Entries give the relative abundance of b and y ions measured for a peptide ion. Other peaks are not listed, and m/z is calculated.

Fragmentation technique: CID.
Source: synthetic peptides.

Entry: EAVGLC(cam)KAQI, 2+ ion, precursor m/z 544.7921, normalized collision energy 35
> 201.087 : 12 [b2]
> 260.160 : 12 [y2]
> 300.155 : 21 [b3]
> 331.198 : 2 [y3]
> 357.177 : 7 [b4]
> 366.707 : 5 [y6^2]
> 395.218 : 19 [y7^2]
> 415.215 : 5 [b8^2]
> 444.752 : 30 [y8^2]
> 459.293 : 14 [y4]
> 470.261 : 49 [b5]
> 479.245 : 100 [b9^2]
> 480.271 : 37 [y9^2]
> 619.323 : 37 [y5]
> 630.292 : 7 [b6]
> 732.407 : 5 [y6]
> 758.387 : 5 [b7]
> 789.429 : 28 [y7]
> 829.424 : 12 [b8]
> 888.497 : 5 [y8]
> 957.482 : 12 [b9]

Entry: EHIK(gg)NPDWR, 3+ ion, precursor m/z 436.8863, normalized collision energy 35
> 175.119 : 3 [y1]
> 267.109 : 5 [b2]
> 287.143 : 100 [y4^2]
> 311.669 : 7 [b4^2]
> 344.164 : 12 [y5^2]
> 361.198 : 54 [y2]
> 368.690 : 10 [b5^2]
> 380.193 : 11 [b3]
> 417.217 : 19 [b6^2]
> 465.233 : 41 [y6^2]
> 474.730 : 11 [b7^2]
> 476.225 : 11 [y3]
> 521.775 : 21 [y7^2]
> 567.770 : 2 [b8^2]
> 573.278 : 59 [y4]
> 590.305 : 2 [y8^2]
> 622.331 : 3 [b4]
> 687.321 : 9 [y5]
> 736.374 : 7 [b5]

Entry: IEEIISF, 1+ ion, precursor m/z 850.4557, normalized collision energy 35
> 243.134 : 6 [b2]
> 366.202 : 3 [y3]
> 372.177 : 33 [b3]
> 479.286 : 2 [y4]
> 485.261 : 93 [b4]
> 598.345 : 100 [b5]
> 608.329 : 7 [y5]
> 685.377 : 69 [b6]
> 737.372 : 8 [y6]

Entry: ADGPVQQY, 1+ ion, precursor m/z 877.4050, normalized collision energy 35
> 310.140 : 2 [y2]
> 341.146 : 3 [b4]
> 438.198 : 17 [y3]
> 440.214 : 10 [b5]
> 568.273 : 54 [b6]
> 634.320 : 29 [y5]
> 691.341 : 71 [y6]
> 696.331 : 100 [b7]
> 806.368 : 2 [y7]

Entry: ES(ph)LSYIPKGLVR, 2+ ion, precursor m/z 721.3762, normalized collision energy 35
> 274.187 : 2 [y2]
> 391.766 : 2 [y7^2]
> 410.132 : 1 [b3]
> 444.293 : 6 [y4]
> 473.298 : 4 [y8^2]
> 497.164 : 2 [b4]
> 516.814 : 18 [y9^2]
> 528.244 : 1 [b9^2]
> 572.388 : 2 [y5]
> 573.356 : 30 [y10^2]
> 584.786 : 2 [b10^2]
> 634.320 : 4 [b11^2]
> 656.855 : 10 [y11^2]
> 660.228 : 3 [b5]
> 669.441 : 100 [y6]
> 773.312 : 3 [b6]
> 782.525 : 31 [y7]
> 945.588 : 5 [y8]
> 998.459 : 2 [b8]
> 1032.620 : 3 [y9]
> 1267.633 : 2 [b11]
> 1312.703 : 2 [y11]

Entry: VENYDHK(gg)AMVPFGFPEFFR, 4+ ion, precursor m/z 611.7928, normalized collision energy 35
> 322.187 : 1 [y2]
> 348.179 : 87 [y5^2]
> 421.713 : 4 [y6^2]
> 450.224 : 1 [y7^2]
> 466.887 : 2 [b11^3]
> 469.256 : 10 [y3]
> 506.225 : 3 [b4]
> 515.910 : 2 [b12^3]
> 534.917 : 6 [b13^3]
> 536.246 : 2 [b8^2]
> 572.285 : 3 [y9^2]
> 583.940 : 100 [b14^3]
> 598.298 : 11 [y4]
> 646.982 : 1 [y15^3]
> 651.301 : 3 [b10^2]
> 659.305 : 4 [b16^3]
> 687.339 : 1 [y11^2]
> 695.351 : 64 [y5]
> 699.827 : 1 [b11^2]
> 739.351 : 2 [y17^3]
> 758.310 : 1 [b6]
> 773.361 : 9 [b12^2]
> 801.872 : 25 [b13^2]
> 875.406 : 45 [b14^2]
> 899.441 : 2 [y7]
> 988.454 : 1 [b16^2]

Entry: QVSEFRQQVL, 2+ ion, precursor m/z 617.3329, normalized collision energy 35
> 228.134 : 6 [b2]
> 231.170 : 6 [y2]
> 315.166 : 1 [b3]
> 359.229 : 2 [y3]
> 438.222 : 13 [b7^2]
> 444.209 : 3 [b4]
> 460.253 : 1 [y7^2]
> 487.287 : 3 [y4]
> 502.251 : 26 [b8^2]
> 503.769 : 11 [y8^2]
> 551.786 : 100 [b9^2]
> 553.304 : 78 [y9^2]
> 591.277 : 3 [b5]
> 643.389 : 12 [y5]
> 747.378 : 4 [b6]
> 790.457 : 14 [y6]
> 875.437 : 6 [b7]
> 919.500 : 4 [y7]
> 1003.496 : 7 [b8]
> 1006.532 : 30 [y8]